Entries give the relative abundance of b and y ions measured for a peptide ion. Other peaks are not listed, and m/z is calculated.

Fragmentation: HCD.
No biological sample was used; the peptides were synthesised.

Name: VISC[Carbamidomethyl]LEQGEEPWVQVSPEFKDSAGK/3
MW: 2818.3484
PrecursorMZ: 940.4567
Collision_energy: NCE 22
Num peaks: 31
204.13 6 y(2)
213.16 67 b(2)
300.19 19 b(3)
362.20 12 y(4)
460.22 29 b(4)
477.23 5 y(5)
489.75 14 y(9)(2+)
533.26 28 y(10)(2+)
573.31 31 b(5)
582.80 6 y(11)(2+)
646.83 23 y(12)(2+)
696.36 12 y(13)(2+)
702.35 38 b(6)
830.41 36 b(7)
837.93 50 y(15)(2+)
887.43 12 b(8)
902.45 28 y(16)(2+)
966.97 27 y(17)(2+)
978.49 28 y(9)
995.48 100 y(18)(2+)
1016.47 13 b(9)
1059.51 57 y(19)(2+)
1065.52 35 y(10)
1124.03 78 y(20)(2+)
1145.51 21 b(10)
1164.59 9 y(11)
1180.57 29 y(21)(2+)
1260.59 12 y(22)(2+)
1292.65 14 y(12)
1304.11 36 y(23)(2+)
1527.71 6 b(13)

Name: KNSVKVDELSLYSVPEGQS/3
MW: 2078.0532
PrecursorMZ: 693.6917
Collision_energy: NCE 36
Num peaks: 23
106.05 18 y(1)
234.11 13 y(2)
291.13 10 y(3)
330.18 3 b(3)
420.17 4 y(4)
429.25 14 b(4)
450.74 4 b(8)(2+)
507.28 8 b(9)(2+)
517.23 100 y(5)
550.80 15 b(10)(2+)
557.34 8 b(5)
607.34 21 b(11)(2+)
616.29 7 y(6)
688.87 7 b(12)(2+)
732.39 10 b(13)(2+)
771.44 10 b(7)
781.92 5 b(14)(2+)
875.45 4 y(16)(2+)
900.48 7 b(8)
975.99 12 y(18)(2+)
1013.56 7 b(9)
1100.59 12 b(10)
1213.68 10 b(11)

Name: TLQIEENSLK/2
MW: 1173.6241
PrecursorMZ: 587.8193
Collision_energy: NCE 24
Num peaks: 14
147.11 11 y(1)
215.14 68 b(2)
260.20 5 y(2)
343.20 48 b(3)
347.23 5 y(3)
360.18 6 y(6)(2+)
456.28 11 b(4)
461.27 10 y(4)
480.75 69 y(8)(2+)
537.30 12 y(9)(2+)
590.31 19 y(5)
719.36 68 y(6)
832.44 92 y(7)
960.50 100 y(8)

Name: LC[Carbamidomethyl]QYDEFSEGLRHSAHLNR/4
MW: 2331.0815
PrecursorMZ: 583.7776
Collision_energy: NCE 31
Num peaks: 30
175.12 15 y(1)
270.16 13 y(4)(2+)
274.12 69 b(2)
289.16 5 y(2)
305.67 2 y(5)(2+)
349.19 6 y(6)(2+)
387.55 6 y(10)(3+)
402.18 13 b(3)
402.25 12 y(3)
417.72 3 y(7)(2+)
459.58 16 y(12)(3+)
495.77 8 y(8)(2+)
508.60 21 y(13)(3+)
539.30 10 y(4)
551.61 16 y(14)(3+)
580.82 48 y(10)(2+)
589.96 30 y(15)(3+)
610.34 6 y(5)
644.31 57 y(16)(3+)
645.34 47 y(11)(2+)
681.98 87 b(17)(3+)
687.00 19 y(17)(3+)
688.86 100 y(12)(2+)
697.37 10 y(6)
740.34 22 y(18)(3+)
762.39 58 y(13)(2+)
826.92 32 y(14)(2+)
834.43 5 y(7)
884.43 60 y(15)(2+)
965.96 24 y(16)(2+)

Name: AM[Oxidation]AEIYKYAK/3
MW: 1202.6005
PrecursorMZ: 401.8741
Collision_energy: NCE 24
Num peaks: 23
147.11 6 y(1)
191.11 1 y(3)(2+)
218.15 6 y(2)
219.08 12 b(2)
255.16 2 y(4)(2+)
290.12 2 b(3)
336.69 3 y(5)(2+)
381.21 21 y(3)
393.23 10 y(6)(2+)
412.20 1 b(7)(2+)
419.16 5 b(4)
457.75 8 y(7)(2+)
493.27 100 y(8)(2+)
509.31 9 y(4)
532.24 3 b(5)
566.79 58 y(9)(2+)
672.37 13 y(5)
695.31 1 b(6)
785.46 12 y(6)
823.40 1 b(7)
914.50 4 y(7)
985.54 1 y(8)
986.47 1 b(8)